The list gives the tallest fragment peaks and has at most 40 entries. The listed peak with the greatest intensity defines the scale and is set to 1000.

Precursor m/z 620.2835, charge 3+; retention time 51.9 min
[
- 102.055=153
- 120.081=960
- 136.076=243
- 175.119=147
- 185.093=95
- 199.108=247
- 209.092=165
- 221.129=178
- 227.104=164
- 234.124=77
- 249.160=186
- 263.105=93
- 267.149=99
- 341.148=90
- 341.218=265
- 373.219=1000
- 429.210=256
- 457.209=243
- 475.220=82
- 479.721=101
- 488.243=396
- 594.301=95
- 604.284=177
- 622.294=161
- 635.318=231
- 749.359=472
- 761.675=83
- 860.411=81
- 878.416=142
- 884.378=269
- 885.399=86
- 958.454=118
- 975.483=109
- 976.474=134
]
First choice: EPTFFFDPENFDPTR
ID confidence: confident
Modifications: none
Chemical formula: C87H115N19O27
Calculated monoisotopic mass: 1857.8210 Da
Matched intensity: 72%
Source protein: Cholesterol side-chain cleavage enzyme, mitochondrial (CYP11A1, P05108)
Taxon: Homo sapiens
Neutral mass: 1857.829 Da
Marked peaks:
373.219,y(3)
120.081,imm(F)
749.359,y(6)
488.243,y(4)
884.378,b(7)
199.108,a(2)
457.209,b(4)-H2O
635.318,y(5)
604.284,b(5)-H2O
209.092,b(2)-H2O
227.104,b(2)
622.294,b(5)
102.055,a(1)
175.119,y(1)
878.416,y(7)
479.721,y(8)-NH3++
263.105,internal-FD
341.148,internal-PEN
475.220,b(4)

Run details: The origin of the sample is Homo sapiens. Enzyme used for proteolysis: trypsin. MS/MS fragmentation: HCD.